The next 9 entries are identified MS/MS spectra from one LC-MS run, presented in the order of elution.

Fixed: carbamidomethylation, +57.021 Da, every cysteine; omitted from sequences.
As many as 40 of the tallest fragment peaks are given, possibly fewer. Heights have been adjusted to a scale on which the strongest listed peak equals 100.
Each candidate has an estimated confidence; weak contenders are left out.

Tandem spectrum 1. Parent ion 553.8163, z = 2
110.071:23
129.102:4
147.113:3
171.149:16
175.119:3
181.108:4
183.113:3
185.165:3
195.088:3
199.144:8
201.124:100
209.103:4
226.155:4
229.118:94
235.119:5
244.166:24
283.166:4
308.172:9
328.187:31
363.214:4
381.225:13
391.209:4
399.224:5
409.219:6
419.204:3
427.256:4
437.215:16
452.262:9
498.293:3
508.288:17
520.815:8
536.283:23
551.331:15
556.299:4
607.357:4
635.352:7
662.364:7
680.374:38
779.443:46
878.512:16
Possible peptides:
* DLVVEVAHPK: high, 99%
Fragment assignments: 110.071 immonium H | 129.102 y1-H2O | 147.113 y1 | 171.149 int. VV-CO | 181.108 int. AH-CO | 199.144 int. VV | 201.124 a2 | 209.103 int. AH | 226.155 y2-H2O | 229.118 b2 | 235.119 int. HP | 244.166 y2 | 308.172 int. VAH | 328.187 b3 | 363.214 y3-H2O | 381.225 y3 | 399.224 int. VEVA | 427.256 b4 | 437.215 int. EVAH | 452.262 y4 | 551.331 y5 | 556.299 b5 | 662.364 y6-H2O | 680.374 y6 | 779.443 y7 | 878.512 y8

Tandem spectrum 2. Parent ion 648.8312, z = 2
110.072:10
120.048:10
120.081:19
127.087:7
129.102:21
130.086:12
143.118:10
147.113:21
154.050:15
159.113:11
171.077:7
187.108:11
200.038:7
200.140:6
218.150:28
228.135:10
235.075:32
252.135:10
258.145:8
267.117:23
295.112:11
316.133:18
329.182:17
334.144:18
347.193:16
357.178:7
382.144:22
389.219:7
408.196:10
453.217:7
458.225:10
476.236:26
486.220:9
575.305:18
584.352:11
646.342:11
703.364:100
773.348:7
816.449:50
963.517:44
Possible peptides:
* VSM[Oxidation]FLGAVEEAK: high, 99%
Fragment assignments: 120.081 immonium F | 129.102 y1-H2O | 130.086 y1-NH3 | 147.113 y1 | 159.113 a2 | 187.108 b2 | 200.140 y2-H2O | 218.150 y2 | 228.135 int. GAV | 235.075 int. SM[Oxidation] | 267.117 int. M[Oxidation]F-CO | 295.112 int. M[Oxidation]F | 316.133 b3-H2O | 329.182 y3-H2O | 334.144 b3 | 347.193 y3 | 357.178 int. GAVE | 382.144 int. SM[Oxidation]F | 389.219 int. FLGA | 408.196 int. M[Oxidation]FL | 458.225 y4-H2O | 476.236 y4 | 575.305 y5 | 646.342 y6 | 703.364 y7 | 816.449 y8 | 963.517 y9

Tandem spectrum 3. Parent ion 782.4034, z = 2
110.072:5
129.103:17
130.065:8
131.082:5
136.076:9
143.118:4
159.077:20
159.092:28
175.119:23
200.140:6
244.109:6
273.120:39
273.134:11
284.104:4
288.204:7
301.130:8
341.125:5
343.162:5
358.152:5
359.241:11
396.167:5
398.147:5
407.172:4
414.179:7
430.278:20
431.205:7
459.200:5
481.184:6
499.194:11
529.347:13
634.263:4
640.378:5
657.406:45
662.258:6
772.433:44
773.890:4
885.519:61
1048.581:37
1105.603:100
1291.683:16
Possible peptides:
* TGNWGYLDQVAALR: high, 99%
Fragment assignments: 131.082 a2 | 136.076 immonium Y | 159.077 b2 | 159.092 immonium W | 175.119 y1 | 244.109 int. WG | 273.120 b3 | 273.134 int. NW-CO | 288.204 y2 | 301.130 int. NW | 343.162 int. DQV | 358.152 int. GNW | 359.241 y3 | 407.172 int. WGY | 430.278 y4 | 431.205 a4 | 459.200 b4 | 499.194 b5-NH3 | 529.347 y5 | 640.378 y6-NH3 | 657.406 y6 | 662.258 b6-NH3 | 772.433 y7 | 773.890 parent-NH3^2 | 885.519 y8 | 1048.581 y9 | 1105.603 y10 | 1291.683 y11

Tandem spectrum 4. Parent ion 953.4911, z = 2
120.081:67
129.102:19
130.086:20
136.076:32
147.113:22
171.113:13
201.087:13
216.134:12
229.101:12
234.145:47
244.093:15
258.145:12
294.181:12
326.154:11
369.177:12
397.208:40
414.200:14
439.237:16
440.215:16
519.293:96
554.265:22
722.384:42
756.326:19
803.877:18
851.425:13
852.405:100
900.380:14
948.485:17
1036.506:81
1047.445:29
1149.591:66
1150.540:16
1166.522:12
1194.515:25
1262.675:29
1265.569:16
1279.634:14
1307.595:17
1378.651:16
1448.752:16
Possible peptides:
* SVAEAWLLGQEPYLSSR: fairly high, 90%
Fragment assignments: 136.076 immonium Y | 258.145 b3 | 369.177 b4-H2O | 440.215 b5-H2O | 722.384 y6 | 851.425 y7 | 1036.506 y9 | 1149.591 y10 | 1262.675 y11 | 1448.752 y12

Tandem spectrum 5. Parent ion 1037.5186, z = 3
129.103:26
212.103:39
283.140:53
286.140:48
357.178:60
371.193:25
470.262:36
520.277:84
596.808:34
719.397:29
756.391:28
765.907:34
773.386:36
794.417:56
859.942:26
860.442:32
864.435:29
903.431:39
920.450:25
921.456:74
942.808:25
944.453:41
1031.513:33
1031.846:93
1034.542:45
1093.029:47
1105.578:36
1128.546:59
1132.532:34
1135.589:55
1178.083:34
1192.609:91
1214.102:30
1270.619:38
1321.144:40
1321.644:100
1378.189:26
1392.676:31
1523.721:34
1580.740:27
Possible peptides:
* VADALTNAVAHVDDMPN[Deamidated]ALSALSDLHAHKL: fairly high, 90%
Fragment assignments: 286.140 b3 | 357.178 b4 | 470.262 b5 | 756.391 b8 | 794.417 y15^2 | 859.942 y16^2 | 860.442 y16^2 13C | 1031.513 parent-H2O^3 | 1031.846 parent-NH3^3 | 1093.029 y20^2 | 1128.546 y21^2 | 1178.083 y22^2 | 1270.619 y24^2 | 1321.144 y25^2 | 1321.644 y25^2 13C | 1392.676 b14 | 1523.721 b15

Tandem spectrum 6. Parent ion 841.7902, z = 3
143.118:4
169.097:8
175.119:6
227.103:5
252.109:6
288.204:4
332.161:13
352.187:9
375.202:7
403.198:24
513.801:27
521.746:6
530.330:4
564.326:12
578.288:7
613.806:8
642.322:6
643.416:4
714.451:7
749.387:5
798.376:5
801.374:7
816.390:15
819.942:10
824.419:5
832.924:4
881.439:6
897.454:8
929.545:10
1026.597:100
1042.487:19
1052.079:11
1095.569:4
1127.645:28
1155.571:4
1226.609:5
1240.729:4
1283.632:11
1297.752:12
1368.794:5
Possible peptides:
* PAYAPGTGTPEIAGLTPSQALEIIR: high, 99%
Fragment assignments: 169.097 b2 | 175.119 y1 | 227.103 int. PE | 288.204 y2 | 332.161 b3 | 375.202 a4 | 403.198 b4 | 513.801 y9^2 | 530.330 y4 | 564.326 y10^2 | 643.416 y5 | 714.451 y6 | 798.376 b9-H2O | 816.390 b9 | 929.545 y8 | 1026.597 y9 | 1042.487 b11 | 1052.079 y21-H2O^2 | 1127.645 y10 | 1155.571 b12 | 1226.609 b13 | 1240.729 y11 | 1283.632 b14 | 1297.752 y12 | 1368.794 y13

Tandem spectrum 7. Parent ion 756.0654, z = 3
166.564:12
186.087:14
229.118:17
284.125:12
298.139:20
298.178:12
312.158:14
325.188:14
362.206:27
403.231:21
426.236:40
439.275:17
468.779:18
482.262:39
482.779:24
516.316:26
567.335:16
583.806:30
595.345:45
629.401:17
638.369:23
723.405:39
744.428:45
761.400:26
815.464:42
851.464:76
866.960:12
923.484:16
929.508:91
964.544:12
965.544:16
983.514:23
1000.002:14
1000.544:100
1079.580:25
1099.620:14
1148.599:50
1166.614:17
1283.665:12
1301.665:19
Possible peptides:
* PPSTVLQQIDSVANADIINAAK as its M+1 isotope: fairly high, 90%
Fragment assignments: 186.087 int. AN | 229.118 int. ID | 403.231 y4 | 482.262 b5 | 516.316 y5 | 595.345 b6 | 629.401 y6 | 723.405 b7 | 744.428 y7 | 815.464 y8 | 851.464 b8 | 929.508 y9 | 964.544 b9 | 965.544 b9 13C | 983.514 y10-NH3 | 1000.544 y10 | 1079.580 b10 | 1099.620 y11 | 1148.599 b11-H2O | 1166.614 b11 | 1283.665 y13-H2O | 1301.665 y13

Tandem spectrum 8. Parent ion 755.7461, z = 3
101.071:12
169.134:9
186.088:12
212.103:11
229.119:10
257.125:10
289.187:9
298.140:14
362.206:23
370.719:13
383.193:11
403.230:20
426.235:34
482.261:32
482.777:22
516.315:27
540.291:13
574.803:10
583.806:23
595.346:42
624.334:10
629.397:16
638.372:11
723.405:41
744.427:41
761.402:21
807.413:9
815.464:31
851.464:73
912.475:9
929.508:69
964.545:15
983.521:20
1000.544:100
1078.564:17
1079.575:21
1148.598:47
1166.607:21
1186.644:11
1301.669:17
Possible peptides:
* PPSTVLQQIDSVANADIINAAK: high, 99%
Fragment assignments: 101.071 immonium Q | 186.088 int. AN | 229.119 int. ID | 257.125 int. QQ | 289.187 y3 | 383.193 b4 | 403.230 y4 | 482.261 b5 | 516.315 y5 | 595.346 b6 | 629.397 y6 | 723.405 b7 | 744.427 y7 | 815.464 y8 | 851.464 b8 | 912.475 y9-NH3 | 929.508 y9 | 964.545 b9 | 983.521 y10-NH3 | 1000.544 y10 | 1079.575 b10 | 1148.598 b11-H2O | 1166.607 b11 | 1186.644 y12 | 1301.669 y13

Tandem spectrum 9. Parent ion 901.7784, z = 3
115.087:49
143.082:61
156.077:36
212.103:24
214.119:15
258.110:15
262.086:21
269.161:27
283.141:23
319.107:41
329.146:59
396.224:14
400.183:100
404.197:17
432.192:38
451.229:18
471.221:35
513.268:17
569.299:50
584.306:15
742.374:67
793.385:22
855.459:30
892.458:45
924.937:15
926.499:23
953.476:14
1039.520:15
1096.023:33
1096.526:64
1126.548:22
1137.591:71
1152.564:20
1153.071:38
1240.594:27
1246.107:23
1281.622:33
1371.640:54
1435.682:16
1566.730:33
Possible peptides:
* [Carbamyl]-VADALTNAVAHVDDMPNALSALSDLH: high, 99%
Fragment assignments: 115.087 a1 | 143.082 b1 | 156.077 y1 | 212.103 int. PN | 214.119 b2 | 258.110 int. ADA | 269.161 y2 | 283.141 int. PNA | 329.146 b3 | 396.224 int. PNAL | 400.183 b4 | 471.221 y4 | 513.268 b5 | 569.299 y11^2 | 584.306 y5 | 742.374 y7 | 855.459 y8 | 924.937 b18^2 | 926.499 y9 | 1096.023 y21^2 | 1096.526 y21^2 13C | 1137.591 y11 | 1152.564 y22^2 | 1153.071 y22^2 13C | 1435.682 b14 | 1566.730 b15

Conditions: The analysed material came from Homo sapiens. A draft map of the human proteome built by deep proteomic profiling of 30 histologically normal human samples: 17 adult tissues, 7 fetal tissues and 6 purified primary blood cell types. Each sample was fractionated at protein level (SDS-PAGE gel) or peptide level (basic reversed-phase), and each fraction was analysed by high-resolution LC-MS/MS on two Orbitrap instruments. Sample conditions: clinical group: histologically normal; time: adult; material: kidney; extract: basic reversed-phase peptide fractionation; method: basic reversed-phase fractionation, LTQ Orbitrap Velos; fraction: 13. Dissociation method: HCD.